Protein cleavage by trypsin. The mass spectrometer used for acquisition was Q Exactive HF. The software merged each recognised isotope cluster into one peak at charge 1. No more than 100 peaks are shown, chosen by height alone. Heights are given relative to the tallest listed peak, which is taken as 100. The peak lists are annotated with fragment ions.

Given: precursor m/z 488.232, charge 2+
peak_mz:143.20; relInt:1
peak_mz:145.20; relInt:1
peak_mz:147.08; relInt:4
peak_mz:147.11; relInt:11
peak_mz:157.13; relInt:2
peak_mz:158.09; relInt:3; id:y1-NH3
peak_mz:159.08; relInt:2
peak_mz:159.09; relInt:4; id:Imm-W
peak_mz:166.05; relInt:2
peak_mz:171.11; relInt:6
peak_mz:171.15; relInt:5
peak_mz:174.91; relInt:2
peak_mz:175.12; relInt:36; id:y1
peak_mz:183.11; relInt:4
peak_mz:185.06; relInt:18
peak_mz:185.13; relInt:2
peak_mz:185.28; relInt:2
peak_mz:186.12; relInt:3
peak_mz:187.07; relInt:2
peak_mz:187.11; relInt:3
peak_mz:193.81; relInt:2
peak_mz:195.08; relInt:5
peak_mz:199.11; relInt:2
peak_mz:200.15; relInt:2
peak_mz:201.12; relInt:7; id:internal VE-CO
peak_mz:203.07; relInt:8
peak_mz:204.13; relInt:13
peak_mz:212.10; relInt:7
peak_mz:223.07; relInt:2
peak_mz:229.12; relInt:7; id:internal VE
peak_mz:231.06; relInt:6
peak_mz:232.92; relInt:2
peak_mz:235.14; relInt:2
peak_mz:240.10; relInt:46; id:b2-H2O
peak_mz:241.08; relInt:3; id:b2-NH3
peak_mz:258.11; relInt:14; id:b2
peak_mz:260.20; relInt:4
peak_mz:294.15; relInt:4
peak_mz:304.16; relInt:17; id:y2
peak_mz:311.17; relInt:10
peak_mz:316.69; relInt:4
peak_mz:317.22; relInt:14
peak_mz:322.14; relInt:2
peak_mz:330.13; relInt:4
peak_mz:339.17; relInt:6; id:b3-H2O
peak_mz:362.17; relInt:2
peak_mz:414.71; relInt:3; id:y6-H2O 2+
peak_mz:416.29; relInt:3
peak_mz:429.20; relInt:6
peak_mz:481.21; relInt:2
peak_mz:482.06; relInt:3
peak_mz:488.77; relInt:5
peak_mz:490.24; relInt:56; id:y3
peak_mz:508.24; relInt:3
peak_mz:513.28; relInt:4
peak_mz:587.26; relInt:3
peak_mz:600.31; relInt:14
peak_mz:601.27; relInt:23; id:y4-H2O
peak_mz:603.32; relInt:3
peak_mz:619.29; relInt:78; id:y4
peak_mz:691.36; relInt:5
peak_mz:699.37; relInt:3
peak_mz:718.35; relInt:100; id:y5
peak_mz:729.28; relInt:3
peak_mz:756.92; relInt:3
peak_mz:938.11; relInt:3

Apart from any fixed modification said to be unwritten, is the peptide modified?
No.

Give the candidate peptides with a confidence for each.
EQVEWER (0.99)

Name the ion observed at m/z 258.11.
The ion b2 accounts for m/z 258.11: the first 2 residues (EQ), charge 1+.

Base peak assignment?
m/z 718.35 is labelled y5, which refers to the last 5 residues (VEWER), charge 1+.